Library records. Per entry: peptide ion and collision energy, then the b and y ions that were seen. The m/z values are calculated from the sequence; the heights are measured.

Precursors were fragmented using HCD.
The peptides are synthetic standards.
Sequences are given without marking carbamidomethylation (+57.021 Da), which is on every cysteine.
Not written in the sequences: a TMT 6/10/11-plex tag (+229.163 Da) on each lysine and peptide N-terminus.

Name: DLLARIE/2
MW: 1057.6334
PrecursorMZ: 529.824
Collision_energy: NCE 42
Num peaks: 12
148.060 18 y(1)
261.145 21 y(2)
345.197 63 b(1)
399.755 100 b(5)²⁺
417.246 11 y(3)
456.297 7 b(6)²⁺
458.281 70 b(2)
488.283 14 y(4)
571.365 98 b(3)
601.367 16 y(5)
642.402 48 b(4)
714.451 74 y(6)

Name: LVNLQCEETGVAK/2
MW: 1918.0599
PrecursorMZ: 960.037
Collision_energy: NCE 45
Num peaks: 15
343.254 100 b(1)
376.276 28 y(1)
442.323 40 b(2)
447.313 23 y(2)
546.381 3 y(3)
556.366 58 b(3)
603.403 8 y(4)
669.450 13 b(4)
704.450 4 y(5)
797.508 8 b(5)
833.493 2 y(6)
957.539 3 b(6)
1086.582 2 b(7)
1122.566 2 y(8)
1215.624 1 b(8)

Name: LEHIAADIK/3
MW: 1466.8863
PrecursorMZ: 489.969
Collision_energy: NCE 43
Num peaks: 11
305.182 30 b(3)²⁺
343.254 19 b(1)
361.724 3 b(4)²⁺
376.276 31 y(1)
397.242 2 b(5)²⁺
472.297 100 b(2)
489.360 31 y(2)
604.387 11 y(3)
609.356 54 b(3)
675.424 12 y(4)
746.461 12 y(5)

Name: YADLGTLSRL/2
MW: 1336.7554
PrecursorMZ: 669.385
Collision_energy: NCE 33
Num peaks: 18
132.102 2 y(1)
288.203 3 y(2)
393.234 23 b(1)
464.271 9 b(2)
473.272 4 y(9)²⁺
488.319 3 y(4)
579.298 100 b(3)
589.367 3 y(5)
603.838 43 b(9)²⁺
646.388 23 y(6)
692.382 6 b(4)
749.403 11 b(5)
759.472 83 y(7)
850.451 25 b(6)
874.499 10 y(8)
945.536 20 y(9)
963.535 12 b(7)
1050.567 5 b(8)

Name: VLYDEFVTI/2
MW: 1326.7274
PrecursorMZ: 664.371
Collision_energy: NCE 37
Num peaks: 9
132.102 9 y(1)
233.150 39 y(2)
329.239 20 b(1)
442.323 19 b(2)
605.386 15 b(3)
720.413 45 b(4)
849.456 100 b(5)
996.524 52 b(6)
1095.592 5 b(7)

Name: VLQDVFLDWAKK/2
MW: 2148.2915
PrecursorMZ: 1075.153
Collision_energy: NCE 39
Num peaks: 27
329.239 77 b(1)
376.276 33 y(1)
442.323 43 b(2)
570.381 26 b(3)
609.884 4 y(6)²⁺
683.418 4 y(7)²⁺
685.408 100 b(4)
732.953 13 y(8)²⁺
733.534 31 y(2)
784.477 34 b(5)
790.466 2 y(9)²⁺
804.571 26 y(3)
854.495 4 y(10)²⁺
887.519 8 b(11)²⁺
911.037 10 y(11)²⁺
931.545 26 b(6)
990.650 67 y(4)
1044.629 8 b(7)
1105.677 19 y(5)
1159.656 32 b(8)
1218.761 12 y(6)
1345.735 3 b(9)
1365.829 13 y(7)
1416.772 3 b(10)
1464.898 10 y(8)
1579.925 4 y(9)
1821.068 2 y(11)

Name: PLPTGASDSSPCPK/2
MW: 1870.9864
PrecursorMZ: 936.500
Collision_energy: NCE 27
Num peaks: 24
327.223 3 b(1)
376.276 3 y(1)
440.307 100 b(2)
473.328 58 y(2)
537.360 1 b(3)
633.359 3 y(3)
638.407 7 b(4)
695.429 4 b(5)
716.851 6 y(12)²⁺
730.412 34 y(4)
766.466 8 b(6)
817.444 6 y(5)
853.498 3 b(7)
904.476 35 y(6)
968.525 29 b(8)
1019.503 3 y(7)
1055.557 4 b(9)
1106.535 4 y(8)
1142.589 11 b(10)
1177.572 1 y(9)
1234.594 3 y(10)
1335.641 1 y(11)
1399.672 6 b(12)
1432.694 19 y(12)